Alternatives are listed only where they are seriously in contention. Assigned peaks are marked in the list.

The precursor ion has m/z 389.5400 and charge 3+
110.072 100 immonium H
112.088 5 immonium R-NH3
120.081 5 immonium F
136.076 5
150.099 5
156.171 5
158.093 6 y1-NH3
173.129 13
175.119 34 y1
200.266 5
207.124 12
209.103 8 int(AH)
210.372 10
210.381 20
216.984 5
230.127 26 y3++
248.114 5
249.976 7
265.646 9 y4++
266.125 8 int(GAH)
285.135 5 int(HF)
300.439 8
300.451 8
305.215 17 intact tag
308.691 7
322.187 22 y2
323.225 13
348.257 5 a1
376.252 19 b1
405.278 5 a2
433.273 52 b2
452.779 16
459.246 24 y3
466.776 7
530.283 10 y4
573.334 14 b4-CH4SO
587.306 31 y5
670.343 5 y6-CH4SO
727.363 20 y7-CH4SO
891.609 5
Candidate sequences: {"(+304.21)-AGM(+15.99)GAHFR": 0.99}
Modifications: a TMTpro tag on the N-terminus and oxidation on M3
Chemical formula: C44[13C]7H80N14[15N]2O13S
Calculated mass: 1165.5987 Da
Precursor error: -0.5 ppm
Bonds covered: 7 of 7
Protein match: rRNA methyltransferase 3, mitochondrial (MRM3, Q9HC36)

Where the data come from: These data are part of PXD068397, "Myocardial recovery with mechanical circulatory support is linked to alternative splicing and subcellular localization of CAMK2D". Sample from Homo sapiens. enzyme=trypsin. The experiment used Q Exactive HF-X as its mass spectrometer. Processing: isotope clusters collapsed and converted to charge 1; other peaks left as measured.